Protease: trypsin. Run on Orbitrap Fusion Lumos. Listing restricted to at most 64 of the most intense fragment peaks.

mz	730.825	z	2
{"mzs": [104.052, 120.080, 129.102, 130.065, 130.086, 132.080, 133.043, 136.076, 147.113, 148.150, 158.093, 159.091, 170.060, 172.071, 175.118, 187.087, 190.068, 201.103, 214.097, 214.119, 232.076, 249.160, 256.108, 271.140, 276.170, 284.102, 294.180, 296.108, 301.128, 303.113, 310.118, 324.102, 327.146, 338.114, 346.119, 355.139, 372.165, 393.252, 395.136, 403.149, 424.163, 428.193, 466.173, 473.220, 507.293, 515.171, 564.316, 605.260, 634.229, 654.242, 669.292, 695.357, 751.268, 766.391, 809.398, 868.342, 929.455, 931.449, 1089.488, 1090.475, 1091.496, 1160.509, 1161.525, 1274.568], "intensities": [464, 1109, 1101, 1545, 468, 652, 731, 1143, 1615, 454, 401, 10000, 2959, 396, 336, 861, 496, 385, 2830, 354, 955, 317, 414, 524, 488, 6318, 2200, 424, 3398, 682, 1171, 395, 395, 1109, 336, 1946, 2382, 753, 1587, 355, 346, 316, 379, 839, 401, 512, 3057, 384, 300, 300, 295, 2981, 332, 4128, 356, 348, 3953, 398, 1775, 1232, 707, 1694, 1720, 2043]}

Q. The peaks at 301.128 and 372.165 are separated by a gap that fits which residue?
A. The peaks are 71.037 apart, matching alanine (A) with residue mass 71.037.

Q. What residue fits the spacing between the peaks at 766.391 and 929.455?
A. The gap comes to 163.064. The residue that fits is tyrosine (Y), residue mass 163.063.

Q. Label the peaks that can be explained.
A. 104.052: M immonium; 120.080: F immonium; 129.102: y1-H2O; 130.086: y1-NH3; 133.043: C(cam) immonium; 136.076: Y immonium; 147.113: y1; 159.091: W immonium; 172.071: int. GN; 214.119: int. NV; 232.076: int. AC(cam); 271.140: int. GNV; 276.170: y2-H2O; 284.102: b2-NH3; 294.180: y2; 296.108: int. C(cam)Y-CO; 301.128: b2; 303.113: int. MGN; 324.102: int. C(cam)Y; 346.119: int. NAC(cam); 355.139: b3-NH3; 372.165: b3; 393.252: y3; 395.136: int. AC(cam)Y; 466.173: int. AC(cam)YA; 507.293: y4; 515.171: b4-NH3; 564.316: y5; 695.357: y6; 766.391: y7; 929.455: y8; 1089.488: y9; 1160.509: y10; 1274.568: y11

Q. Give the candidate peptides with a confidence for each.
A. WNAC(cam)YAMGNVFK
Confidence: secure, 99%

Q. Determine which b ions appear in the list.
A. b2 and b3.